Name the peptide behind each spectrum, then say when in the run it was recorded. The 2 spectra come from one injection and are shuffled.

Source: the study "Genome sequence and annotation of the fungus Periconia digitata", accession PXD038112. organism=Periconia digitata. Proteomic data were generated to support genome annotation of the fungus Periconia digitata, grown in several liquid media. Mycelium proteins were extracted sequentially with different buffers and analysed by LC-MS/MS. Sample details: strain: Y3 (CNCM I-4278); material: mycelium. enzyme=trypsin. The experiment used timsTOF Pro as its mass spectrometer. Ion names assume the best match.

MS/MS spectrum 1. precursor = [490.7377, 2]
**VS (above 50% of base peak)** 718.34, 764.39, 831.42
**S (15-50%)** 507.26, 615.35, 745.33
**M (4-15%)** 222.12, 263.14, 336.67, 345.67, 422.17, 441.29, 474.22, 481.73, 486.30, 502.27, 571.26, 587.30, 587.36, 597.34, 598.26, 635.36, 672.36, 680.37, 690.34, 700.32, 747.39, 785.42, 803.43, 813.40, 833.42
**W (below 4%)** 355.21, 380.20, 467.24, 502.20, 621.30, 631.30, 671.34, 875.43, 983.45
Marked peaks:
y2: 263.14
b4: 474.22
precursor-H2O(2+): 481.73
internal KPFL: 486.30
y4: 507.26
b5: 571.26
y5: 635.36
a6: 690.34
b6-H2O: 700.32
b6: 718.34
y6: 764.39
a7: 803.43
b7-H2O: 813.40
b7: 831.42
Likeliest peptide: DTEKPFLM
Probability correct: 0.99
RT (min): 29.4

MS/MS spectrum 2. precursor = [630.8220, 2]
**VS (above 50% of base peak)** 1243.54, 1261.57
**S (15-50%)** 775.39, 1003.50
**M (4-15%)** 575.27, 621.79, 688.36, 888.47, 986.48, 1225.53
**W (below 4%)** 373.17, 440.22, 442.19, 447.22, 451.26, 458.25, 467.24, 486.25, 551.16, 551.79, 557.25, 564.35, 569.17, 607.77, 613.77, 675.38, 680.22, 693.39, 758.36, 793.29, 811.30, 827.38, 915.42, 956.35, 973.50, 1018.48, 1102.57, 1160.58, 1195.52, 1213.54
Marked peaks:
b4: 373.17
y4: 447.22
b5: 486.25
y10(2+): 551.79
y5: 575.27
y6: 688.36
y7-NH3: 758.36
y7: 775.39
y8: 888.47
y9-NH3: 986.48
y9: 1003.50
y10: 1102.57
Likeliest peptide: TGVDLSLQNGEK
Probability correct: 0.99
RT (min): 20.0